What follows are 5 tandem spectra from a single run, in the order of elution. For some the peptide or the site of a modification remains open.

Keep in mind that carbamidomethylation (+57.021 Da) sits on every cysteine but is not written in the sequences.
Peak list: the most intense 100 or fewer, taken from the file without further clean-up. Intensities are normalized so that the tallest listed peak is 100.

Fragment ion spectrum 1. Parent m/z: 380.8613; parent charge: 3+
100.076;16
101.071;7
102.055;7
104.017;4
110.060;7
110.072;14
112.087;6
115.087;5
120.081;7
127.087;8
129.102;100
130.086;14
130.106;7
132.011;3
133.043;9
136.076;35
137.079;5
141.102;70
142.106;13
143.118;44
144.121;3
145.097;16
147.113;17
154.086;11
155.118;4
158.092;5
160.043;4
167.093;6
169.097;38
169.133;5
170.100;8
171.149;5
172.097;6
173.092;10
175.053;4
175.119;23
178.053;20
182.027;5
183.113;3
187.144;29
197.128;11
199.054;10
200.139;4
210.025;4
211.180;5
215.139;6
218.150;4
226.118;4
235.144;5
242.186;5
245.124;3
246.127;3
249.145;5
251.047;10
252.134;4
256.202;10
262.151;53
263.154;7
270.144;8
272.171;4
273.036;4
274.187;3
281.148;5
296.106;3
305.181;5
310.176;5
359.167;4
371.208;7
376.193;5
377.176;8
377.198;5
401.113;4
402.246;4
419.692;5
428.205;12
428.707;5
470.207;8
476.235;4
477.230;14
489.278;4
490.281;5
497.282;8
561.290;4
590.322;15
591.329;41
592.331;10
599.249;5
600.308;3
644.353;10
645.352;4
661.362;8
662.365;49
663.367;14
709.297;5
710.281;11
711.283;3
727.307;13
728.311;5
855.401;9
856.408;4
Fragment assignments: 147.113 [y1 +K] | 310.176 [y2 +Y] | 470.207 [y3 +C] | 599.249 [y4 +E] | 727.307 [y5 +Q] | 855.401 [y6 +K] | 428.205 [y6²⁺] | 173.092 [b2 +AT] | 129.102 [y1-H2O] | 130.086 [y1-NH3] | 709.297 [y5-H2O] | 710.281 [y5-NH3] | 419.692 [y6-NH3²⁺] | 476.235 [y7-NH3²⁺] | 145.097 [a2] | 101.071 [Imm-Q] | 102.055 [Imm-E] | 133.043 [Imm-C(cam)] | 136.076 [Imm-Y] | 130.106 [y1-H2O 13C] | 137.079 [Imm-Y 13C] | 428.707 [y6²⁺ 13C] | 711.283 [y5-NH3 13C] | 728.311 [y5 13C] | 856.408 [y6 13C]
Likeliest peptide: ATLKQECYK
Probability correct: 0.99
Theoretical neutral mass: 1139.5645 Da | Order not shown by the fragments: A1-T2

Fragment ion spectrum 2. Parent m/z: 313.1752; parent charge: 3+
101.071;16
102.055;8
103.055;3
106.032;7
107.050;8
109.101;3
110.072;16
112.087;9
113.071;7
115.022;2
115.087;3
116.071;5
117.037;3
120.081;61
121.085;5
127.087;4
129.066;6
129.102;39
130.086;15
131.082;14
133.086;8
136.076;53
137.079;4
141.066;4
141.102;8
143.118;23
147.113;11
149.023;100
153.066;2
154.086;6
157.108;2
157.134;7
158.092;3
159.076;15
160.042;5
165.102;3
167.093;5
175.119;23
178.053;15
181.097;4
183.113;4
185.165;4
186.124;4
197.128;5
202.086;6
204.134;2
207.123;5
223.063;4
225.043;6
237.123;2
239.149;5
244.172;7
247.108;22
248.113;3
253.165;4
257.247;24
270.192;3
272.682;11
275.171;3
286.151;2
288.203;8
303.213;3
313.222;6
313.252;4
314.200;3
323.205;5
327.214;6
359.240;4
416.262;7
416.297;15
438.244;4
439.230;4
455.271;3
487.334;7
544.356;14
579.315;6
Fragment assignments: 147.113 [y1 +K] | 303.213 [y2 +R] | 416.297 [y3 +L] | 487.334 [y4 +A] | 244.172 [y4²⁺] | 544.356 [y5 +G] | 272.682 [y5²⁺] | 323.205 [y6²⁺ +T] | 129.102 [y1-H2O] | 130.086 [y1-NH3] | 102.055 [a1] | 112.087 [Imm-R-NH3] | 136.076 [Imm-Y] | 137.079 [Imm-Y 13C]
Likeliest peptide: EYTGALRK
Probability correct: 0.95
Theoretical neutral mass: 936.5029 Da | Order not shown by the fragments: E1-Y2

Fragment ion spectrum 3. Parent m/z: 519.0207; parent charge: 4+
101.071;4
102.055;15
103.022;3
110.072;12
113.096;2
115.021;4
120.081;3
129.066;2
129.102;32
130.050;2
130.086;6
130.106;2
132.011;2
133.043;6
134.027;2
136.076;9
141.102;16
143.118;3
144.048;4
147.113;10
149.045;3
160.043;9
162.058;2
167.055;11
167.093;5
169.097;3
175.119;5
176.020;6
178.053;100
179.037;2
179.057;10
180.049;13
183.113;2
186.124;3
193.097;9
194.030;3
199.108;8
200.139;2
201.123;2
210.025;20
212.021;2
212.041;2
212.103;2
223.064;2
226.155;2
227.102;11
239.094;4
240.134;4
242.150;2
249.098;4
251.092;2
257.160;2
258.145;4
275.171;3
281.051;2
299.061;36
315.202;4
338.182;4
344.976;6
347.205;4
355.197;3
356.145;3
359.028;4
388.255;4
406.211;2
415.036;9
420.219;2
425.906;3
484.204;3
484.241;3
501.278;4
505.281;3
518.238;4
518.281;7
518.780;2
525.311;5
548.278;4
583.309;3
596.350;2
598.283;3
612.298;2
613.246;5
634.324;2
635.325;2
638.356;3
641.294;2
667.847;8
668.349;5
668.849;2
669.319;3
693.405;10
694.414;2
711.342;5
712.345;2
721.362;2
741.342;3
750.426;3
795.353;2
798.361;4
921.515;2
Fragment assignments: -
Likeliest peptide: no peptide assigned

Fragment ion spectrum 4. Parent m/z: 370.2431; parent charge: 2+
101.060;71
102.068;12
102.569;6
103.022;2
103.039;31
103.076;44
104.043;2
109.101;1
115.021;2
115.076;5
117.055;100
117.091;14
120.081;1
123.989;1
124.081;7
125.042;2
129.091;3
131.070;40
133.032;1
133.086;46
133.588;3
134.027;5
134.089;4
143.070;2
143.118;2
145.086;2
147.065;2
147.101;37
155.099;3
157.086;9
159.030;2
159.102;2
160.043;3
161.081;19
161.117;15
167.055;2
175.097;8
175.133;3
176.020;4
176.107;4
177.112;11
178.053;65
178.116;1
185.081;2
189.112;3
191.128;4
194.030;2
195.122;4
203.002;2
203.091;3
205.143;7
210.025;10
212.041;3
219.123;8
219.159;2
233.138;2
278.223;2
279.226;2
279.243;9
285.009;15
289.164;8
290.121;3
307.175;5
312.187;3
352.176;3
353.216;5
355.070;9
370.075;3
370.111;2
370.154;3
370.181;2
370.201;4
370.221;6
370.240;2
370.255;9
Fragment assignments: -
Likeliest peptide: no confident match

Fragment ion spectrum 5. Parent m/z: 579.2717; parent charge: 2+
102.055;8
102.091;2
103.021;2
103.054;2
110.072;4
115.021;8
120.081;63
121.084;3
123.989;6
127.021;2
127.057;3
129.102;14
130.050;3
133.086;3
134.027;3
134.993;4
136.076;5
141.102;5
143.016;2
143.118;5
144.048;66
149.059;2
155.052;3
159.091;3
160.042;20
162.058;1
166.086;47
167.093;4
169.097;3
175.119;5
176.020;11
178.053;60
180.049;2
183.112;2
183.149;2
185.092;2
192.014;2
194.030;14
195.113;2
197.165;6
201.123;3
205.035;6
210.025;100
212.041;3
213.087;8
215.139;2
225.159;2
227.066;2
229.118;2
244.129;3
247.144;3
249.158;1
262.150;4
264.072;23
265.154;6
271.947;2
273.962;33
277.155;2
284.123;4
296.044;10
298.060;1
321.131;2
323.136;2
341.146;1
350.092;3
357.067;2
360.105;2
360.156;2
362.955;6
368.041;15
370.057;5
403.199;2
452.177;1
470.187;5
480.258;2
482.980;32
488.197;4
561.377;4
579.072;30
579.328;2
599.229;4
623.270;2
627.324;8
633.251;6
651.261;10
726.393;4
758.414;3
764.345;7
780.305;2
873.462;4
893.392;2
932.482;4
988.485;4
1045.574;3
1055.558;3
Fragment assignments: -
Likeliest peptide: no confident match

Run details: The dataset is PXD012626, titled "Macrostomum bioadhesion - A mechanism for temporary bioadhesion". Sample from Macrostomum lignano. Conditions of this sample: strain: DV1; material: adhesive footprints. Proteolytic enzyme: trypsin. Spectra from Q Exactive, fragmentation method HCD.